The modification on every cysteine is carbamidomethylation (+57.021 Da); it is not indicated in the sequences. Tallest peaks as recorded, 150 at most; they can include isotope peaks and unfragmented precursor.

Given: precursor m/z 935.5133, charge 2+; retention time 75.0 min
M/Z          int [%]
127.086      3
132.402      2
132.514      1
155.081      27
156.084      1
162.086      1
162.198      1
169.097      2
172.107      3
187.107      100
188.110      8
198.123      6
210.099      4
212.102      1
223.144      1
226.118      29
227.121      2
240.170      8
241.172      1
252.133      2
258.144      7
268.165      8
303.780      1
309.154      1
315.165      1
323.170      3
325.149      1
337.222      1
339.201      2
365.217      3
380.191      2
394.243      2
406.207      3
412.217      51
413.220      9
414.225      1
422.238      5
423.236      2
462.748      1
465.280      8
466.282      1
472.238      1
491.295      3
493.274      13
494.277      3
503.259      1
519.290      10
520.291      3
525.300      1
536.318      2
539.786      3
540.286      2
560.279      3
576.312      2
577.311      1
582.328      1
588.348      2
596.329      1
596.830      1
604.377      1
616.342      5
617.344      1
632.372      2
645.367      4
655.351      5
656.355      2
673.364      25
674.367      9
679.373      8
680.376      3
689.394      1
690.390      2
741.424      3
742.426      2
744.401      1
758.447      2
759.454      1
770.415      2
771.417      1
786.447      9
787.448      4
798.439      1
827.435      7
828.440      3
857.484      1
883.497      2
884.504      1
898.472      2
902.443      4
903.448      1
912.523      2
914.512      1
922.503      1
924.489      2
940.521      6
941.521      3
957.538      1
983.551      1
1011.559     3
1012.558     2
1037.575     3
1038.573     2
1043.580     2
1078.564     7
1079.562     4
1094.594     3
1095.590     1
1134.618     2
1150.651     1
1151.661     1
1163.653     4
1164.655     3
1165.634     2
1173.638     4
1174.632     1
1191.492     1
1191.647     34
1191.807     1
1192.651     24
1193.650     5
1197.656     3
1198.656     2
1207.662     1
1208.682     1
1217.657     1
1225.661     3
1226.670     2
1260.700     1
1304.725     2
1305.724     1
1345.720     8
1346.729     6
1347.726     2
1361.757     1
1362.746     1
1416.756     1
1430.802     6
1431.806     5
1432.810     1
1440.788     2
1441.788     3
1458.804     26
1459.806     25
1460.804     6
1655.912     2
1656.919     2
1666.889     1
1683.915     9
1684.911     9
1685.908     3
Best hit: GPPGPPGLPGPPGLPGLPGAPA, very high
Modifications: none
Formula: C88H136N22O23
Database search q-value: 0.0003
From protein: Collagen alpha-1(IX) chain-like (LOC116296641, A0A6P8I6A9)
Precursor neutral mass: 1869.012 Da
Specificity: one end was not made by the enzyme
Order not fixed by the main ion series: G1-P2, P12-G13, P15-G16, P21-A22
Fragment ions:
| m/z | ion |
|---|---|
| 127.086 | a2 |
| 155.081 | b2 |
| 156.084 | b2 13C |
| 169.097 | y2-H2O |
| 187.107 | y2 |
| 188.110 | y2 13C |
| 226.118 | internal-PGA |
| 227.121 | internal-PGA 13C |
| 252.133 | b3 |
| 258.144 | y3 |
| 268.165 | internal-PGL |
| 309.154 | b4 |
| 315.165 | y4 |
| 323.170 | internal-PGAP |
| 339.201 | internal-LPGA |
| 365.217 | internal-PPGL |
| 406.207 | b5 |
| 412.217 | y5 |
| 413.220 | y5 13C |
| 414.225 | y5 13C2 |
| 422.238 | internal-PGLPG |
| 493.274 | internal-PGLPGA |
| 494.277 | internal-PGLPGA 13C |
| 503.259 | b6 |
| 519.290 | internal-PGPPGL |
| 520.291 | internal-PGPPGL 13C |
| 525.300 | y6 |
| 560.279 | b7 |
| 645.367 | a8 |
| 655.351 | b8-H2O |
| 656.355 | b8-H2O 13C |
| 673.364 | b8 |
| 674.367 | b8 13C |
| 679.373 | y8 |
| 680.376 | y8 13C |
| 742.426 | a9 |
| 770.415 | b9 |
| 771.417 | b9 13C |
| 827.435 | b10 |
| 828.440 | b10 13C |
| 924.489 | b11 |
| 1043.580 | y12 |
| 1078.564 | b13 |
| 1079.562 | b13 13C |
| 1163.653 | a14 |
| 1164.655 | a14 13C |
| 1173.638 | b14-H2O |
| 1174.632 | b14-H2O 13C |
| 1191.647 | b14 |
| 1192.651 | b14 13C |
| 1193.650 | b14 13C2 |
| 1197.656 | y14 |
| 1198.656 | y14 13C |
| 1345.720 | b16 |
| 1346.729 | b16 13C |
| 1347.726 | b16 13C2 |
| 1430.802 | a17 |
| 1431.806 | a17 13C |
| 1432.810 | a17 13C2 |
| 1440.788 | b17-H2O |
| 1441.788 | b17-H2O 13C |
| 1458.804 | b17 |
| 1459.806 | b17 13C |
| 1460.804 | b17 13C2 |
| 1655.912 | a20 |
| 1656.919 | a20 13C |
| 1683.915 | b20 |
| 1684.911 | b20 13C |
| 1685.908 | b20 13C2 |

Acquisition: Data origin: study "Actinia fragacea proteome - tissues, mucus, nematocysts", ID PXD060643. The sample is from Actinia fragacea. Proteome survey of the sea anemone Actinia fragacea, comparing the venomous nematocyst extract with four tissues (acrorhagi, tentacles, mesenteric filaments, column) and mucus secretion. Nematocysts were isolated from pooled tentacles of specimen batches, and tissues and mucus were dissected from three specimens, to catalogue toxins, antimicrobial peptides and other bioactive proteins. Digest: trypsin. The instrument was Q Exactive HF, and the fragmentation method was HCD.